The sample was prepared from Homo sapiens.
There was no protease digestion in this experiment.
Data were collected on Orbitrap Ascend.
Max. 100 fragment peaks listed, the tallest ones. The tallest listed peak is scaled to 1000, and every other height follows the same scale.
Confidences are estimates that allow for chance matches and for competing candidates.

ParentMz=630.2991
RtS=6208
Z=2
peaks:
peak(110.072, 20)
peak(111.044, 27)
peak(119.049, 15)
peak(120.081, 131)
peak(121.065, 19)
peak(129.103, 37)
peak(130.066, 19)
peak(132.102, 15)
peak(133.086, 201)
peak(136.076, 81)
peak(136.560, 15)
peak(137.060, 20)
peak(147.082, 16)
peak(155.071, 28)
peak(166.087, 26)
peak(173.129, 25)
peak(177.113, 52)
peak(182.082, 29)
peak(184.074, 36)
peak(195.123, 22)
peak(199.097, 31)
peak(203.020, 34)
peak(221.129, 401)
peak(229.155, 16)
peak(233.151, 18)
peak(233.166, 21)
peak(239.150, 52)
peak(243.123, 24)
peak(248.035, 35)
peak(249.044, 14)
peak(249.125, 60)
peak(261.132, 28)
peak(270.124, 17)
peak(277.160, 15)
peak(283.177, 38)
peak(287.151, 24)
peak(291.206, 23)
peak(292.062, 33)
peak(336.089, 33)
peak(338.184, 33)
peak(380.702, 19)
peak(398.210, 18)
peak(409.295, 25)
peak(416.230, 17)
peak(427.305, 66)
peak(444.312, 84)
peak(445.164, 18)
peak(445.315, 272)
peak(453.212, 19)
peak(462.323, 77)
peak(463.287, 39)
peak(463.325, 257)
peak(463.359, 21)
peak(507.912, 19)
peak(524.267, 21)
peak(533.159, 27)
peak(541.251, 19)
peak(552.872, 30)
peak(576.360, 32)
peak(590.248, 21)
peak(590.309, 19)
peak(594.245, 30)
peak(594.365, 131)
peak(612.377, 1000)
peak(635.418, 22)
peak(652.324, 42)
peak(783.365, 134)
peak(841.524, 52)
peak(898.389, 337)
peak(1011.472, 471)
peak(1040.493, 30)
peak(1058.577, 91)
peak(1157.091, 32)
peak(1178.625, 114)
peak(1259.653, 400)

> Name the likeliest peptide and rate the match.
TFIDMQWRY (99%)

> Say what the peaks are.
182.082 (y1), 338.184 (y2), 524.267 (y3), 652.324 (y4), 783.365 (y5), 898.389 (y6), 1011.472 (y7), 249.125 (b2), 221.129 (a2), 120.081 (imm F), 136.076 (imm Y)

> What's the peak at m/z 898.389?
Peak m/z 898.389 -> y6: the last 6 residues (DMQWRY), charge 1+.

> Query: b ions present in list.
b2.